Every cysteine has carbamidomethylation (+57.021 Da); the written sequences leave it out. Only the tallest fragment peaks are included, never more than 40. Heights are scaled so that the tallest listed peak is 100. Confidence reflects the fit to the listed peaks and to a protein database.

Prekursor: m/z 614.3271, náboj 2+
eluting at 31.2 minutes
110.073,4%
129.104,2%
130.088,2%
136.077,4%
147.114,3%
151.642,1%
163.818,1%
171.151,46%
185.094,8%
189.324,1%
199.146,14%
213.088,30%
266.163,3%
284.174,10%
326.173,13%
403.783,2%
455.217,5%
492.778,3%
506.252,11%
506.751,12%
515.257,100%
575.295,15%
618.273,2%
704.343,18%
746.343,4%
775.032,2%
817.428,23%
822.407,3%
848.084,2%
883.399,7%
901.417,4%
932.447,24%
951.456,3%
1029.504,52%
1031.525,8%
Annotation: 515.257 [y8++]; 1029.504 [y8+]; 171.151 [a2+]; 213.088 [int PD]; 932.447 [y7+]; 817.428 [y6+]; 704.343 [y5+]; 575.295 [y4+]; 199.146 [b2+]; 326.173 [int PDL]; 506.751 [y8-H2O++ M+1]; 506.252 [y8-H2O++]; 284.174 [y2+]; 185.094 [int PD-CO]; 455.217 [int PDLE]; 110.073 [imm H]; 746.343 [int PDLEYQ]; 136.077 [imm Y]; 266.163 [y2-H2O+]; 147.114 [y1+]; 129.104 [y1-H2O+]; 130.088 [y1-NH3+]
Assignment: VVPDLEYQHK [very strong]
Formula: C56H86N14O17
Theoretical neutral mass: 1226.6295 Da
Precursor mass error: +8.2 ppm
Bond coverage: 7 of 9
Organism: Homo sapiens
Observed mass: 1226.640 Da
Residues the ladder does not order: Y7-Q8

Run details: The sample was obtained from Homo sapiens. Ion dissociation was performed by HCD.